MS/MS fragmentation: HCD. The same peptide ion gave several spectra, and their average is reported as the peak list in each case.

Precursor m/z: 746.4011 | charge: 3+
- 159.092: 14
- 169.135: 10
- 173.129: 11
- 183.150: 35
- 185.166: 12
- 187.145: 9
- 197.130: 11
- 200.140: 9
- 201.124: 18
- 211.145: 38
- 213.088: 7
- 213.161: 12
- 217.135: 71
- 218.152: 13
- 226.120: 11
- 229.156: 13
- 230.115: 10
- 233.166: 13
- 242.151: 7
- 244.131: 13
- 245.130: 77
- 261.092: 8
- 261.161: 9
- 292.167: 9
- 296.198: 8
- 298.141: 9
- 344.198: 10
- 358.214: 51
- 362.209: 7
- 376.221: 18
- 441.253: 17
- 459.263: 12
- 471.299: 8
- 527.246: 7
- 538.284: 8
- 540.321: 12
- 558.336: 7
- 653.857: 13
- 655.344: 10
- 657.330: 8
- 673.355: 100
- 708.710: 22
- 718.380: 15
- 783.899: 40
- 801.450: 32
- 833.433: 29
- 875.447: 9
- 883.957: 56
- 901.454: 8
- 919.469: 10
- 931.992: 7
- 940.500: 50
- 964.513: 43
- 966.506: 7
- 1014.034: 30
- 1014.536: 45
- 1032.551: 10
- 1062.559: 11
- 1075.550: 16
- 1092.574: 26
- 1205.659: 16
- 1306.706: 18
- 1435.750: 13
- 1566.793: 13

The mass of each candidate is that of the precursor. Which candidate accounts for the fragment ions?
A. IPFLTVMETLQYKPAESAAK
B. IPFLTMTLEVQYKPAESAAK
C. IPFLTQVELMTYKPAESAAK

Option: A; peptide: IPFLTVMETLQYKPAESAAK. Matched b and y ions: 22 for A, 14 for B and 14 for C.

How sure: 99%
Peak annotations:
- 218.152: y2
- 376.221: y4
- 673.355: y7
- 801.450: y8
- 964.513: y9
- 1092.574: y10
- 1205.659: y11
- 1306.706: y12
- 653.857: y12²⁺
- 1435.750: y13
- 718.380: y13²⁺
- 1566.793: y14
- 783.899: y14²⁺
- 833.433: y15²⁺
- 883.957: y16²⁺
- 940.500: y17²⁺
- 1014.034: y18²⁺
- 1062.559: y19²⁺
- 708.710: y19³⁺
- 211.145: b2
- 358.214: b3
- 471.299: b4
- 1032.551: b9
- 200.140: y2-H2O
- 201.124: y2-NH3
- 244.131: y5-H2O²⁺
- 655.344: y7-H2O
- 1075.550: y10-NH3
- 875.447: y16-NH3²⁺
- 931.992: y17-NH3²⁺
- 1014.536: b9-H2O
- 966.506: b17-NH3²⁺
- 183.150: a2
- 217.135: PF-CO internal
- 230.115: SAA internal
- 233.166: FL-CO internal
- 242.151: LQ internal
- 245.130: PF internal
- 261.092: ME internal
- 261.161: FL internal
- 292.167: YK internal
- 298.141: PAE internal
- 344.198: FLT-H2O internal
- 362.209: FLT internal
- 459.263: PFLT internal
- 527.246: PAESAA internal
- 558.336: PFLTV internal